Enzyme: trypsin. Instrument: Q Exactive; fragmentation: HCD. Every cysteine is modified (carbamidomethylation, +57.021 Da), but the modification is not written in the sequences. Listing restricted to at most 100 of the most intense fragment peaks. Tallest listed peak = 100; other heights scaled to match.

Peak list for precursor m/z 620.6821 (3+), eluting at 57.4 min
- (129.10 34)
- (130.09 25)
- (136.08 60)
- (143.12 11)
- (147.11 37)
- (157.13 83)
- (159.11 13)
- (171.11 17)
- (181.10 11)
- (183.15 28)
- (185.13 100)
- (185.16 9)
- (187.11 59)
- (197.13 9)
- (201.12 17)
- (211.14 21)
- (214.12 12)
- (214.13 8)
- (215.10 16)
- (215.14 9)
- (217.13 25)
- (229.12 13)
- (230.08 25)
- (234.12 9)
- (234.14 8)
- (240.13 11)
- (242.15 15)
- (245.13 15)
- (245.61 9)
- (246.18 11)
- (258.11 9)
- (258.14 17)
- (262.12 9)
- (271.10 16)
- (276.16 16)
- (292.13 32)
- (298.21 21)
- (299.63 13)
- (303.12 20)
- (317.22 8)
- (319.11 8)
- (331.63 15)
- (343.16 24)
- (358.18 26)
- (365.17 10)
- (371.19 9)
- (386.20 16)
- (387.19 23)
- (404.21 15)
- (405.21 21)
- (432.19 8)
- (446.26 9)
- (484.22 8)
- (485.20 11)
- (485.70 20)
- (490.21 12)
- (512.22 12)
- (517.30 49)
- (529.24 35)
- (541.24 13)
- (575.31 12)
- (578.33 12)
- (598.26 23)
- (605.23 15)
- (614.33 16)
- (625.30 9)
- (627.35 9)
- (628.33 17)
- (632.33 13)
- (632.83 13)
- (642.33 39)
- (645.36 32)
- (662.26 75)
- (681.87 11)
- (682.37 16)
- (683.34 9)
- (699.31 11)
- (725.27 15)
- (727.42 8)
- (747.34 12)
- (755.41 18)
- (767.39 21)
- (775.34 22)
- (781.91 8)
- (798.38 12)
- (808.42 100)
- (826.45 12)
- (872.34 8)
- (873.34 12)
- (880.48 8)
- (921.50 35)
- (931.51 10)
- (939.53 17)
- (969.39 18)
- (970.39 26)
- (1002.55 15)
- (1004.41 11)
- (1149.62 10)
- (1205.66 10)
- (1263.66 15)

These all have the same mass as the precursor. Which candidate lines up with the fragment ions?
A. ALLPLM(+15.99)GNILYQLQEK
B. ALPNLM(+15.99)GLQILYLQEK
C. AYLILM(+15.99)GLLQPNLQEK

A: ALLPLM(+15.99)GNILYQLQEK. Looking at matched b and y ions, we get 13 for A, 6 for B and 4 for C.

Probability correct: 0.99
Interpreted peaks:
- 808.42: y6
- 185.13: b2
- 157.13: a2
- 136.08: imm(Y)
- 517.30: y4
- 642.33: internal PLM(+15.99)GNI
- 147.11: y1
- 921.50: y7
- 529.24: internal PLM(+15.99)GN
- 129.10: y1-H2O
- 645.36: y5
- 358.18: internal PLM(+15.99)
- 130.09: y1-NH3
- 387.19: y3-NH3
- 405.21: internal LYQ
- 298.21: b3
- 628.33: y5-NH3
- 258.14: y2-H2O
- 939.53: b9
- 276.16: y2
- 386.20: y3-H2O
- 404.21: y3
- 826.45: b8
- 1205.66: y10
- 371.19: internal LQE
- 627.35: y5-H2O
- 432.19: internal LM(+15.99)GN
- 781.91: y13 2+
- 319.11: internal M(+15.99)GN